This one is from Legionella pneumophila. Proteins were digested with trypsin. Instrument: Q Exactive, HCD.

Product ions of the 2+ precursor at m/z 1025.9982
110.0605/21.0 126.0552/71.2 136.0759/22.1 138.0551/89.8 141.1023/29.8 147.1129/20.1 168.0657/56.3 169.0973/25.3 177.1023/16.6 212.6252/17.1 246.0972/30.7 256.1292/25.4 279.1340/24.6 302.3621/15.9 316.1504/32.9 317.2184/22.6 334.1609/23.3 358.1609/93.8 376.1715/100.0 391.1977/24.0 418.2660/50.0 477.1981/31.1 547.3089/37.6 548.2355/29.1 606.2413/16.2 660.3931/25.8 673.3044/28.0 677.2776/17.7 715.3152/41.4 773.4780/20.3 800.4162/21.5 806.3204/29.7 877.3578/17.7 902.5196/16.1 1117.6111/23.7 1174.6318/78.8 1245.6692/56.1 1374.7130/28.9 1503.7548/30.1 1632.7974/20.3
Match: APSYEEQ[+0.9840]AGSQELLETGIK
Match confidence: 0.99
Other possibilities: none found
Molecular formula: C88H139N21O35
Theoretical neutral mass: 2049.9742 Da
Error: +3.7 ppm
Explained intensity: 49%
Bond coverage: 15 of 18
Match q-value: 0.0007
Protein: ATP synthase subunit beta (atpD, Q5ZRA1)
Protein's organism: Legionella pneumophila
Residues whose order the peaks leave open: A1-P2, S10-Q11, G17-I18
Peak assignments:
110.0605/21.0[n/a] 126.0552/71.2[n/a] 136.0759/22.1[imm Y] 138.0551/89.8[n/a] 141.1023/29.8[a2] 147.1129/20.1[y1] 168.0657/56.3[n/a] 169.0973/25.3[b2] 177.1023/16.6[n/a] 212.6252/17.1[n/a] 246.0972/30.7[n/a] 256.1292/25.4[b3] 279.1340/24.6[n/a] 302.3621/15.9[n/a] 316.1504/32.9[n/a] 317.2184/22.6[y3] 334.1609/23.3[n/a] 358.1609/93.8[n/a] 376.1715/100.0[n/a] 391.1977/24.0[n/a] 418.2660/50.0[y4] 477.1981/31.1[int. PSYE] 547.3089/37.6[y5] 548.2355/29.1[b5] 606.2413/16.2[int. PSYEE] 660.3931/25.8[y6] 673.3044/28.0[n/a] 677.2776/17.7[b6] 715.3152/41.4[n/a] 773.4780/20.3[y7] 800.4162/21.5[n/a] 806.3204/29.7[b7] 877.3578/17.7[b8] 902.5196/16.1[y8] 1117.6111/23.7[y10] 1174.6318/78.8[y11] 1245.6692/56.1[y12] 1374.7130/28.9[y13] 1503.7548/30.1[y14] 1632.7974/20.3[y15]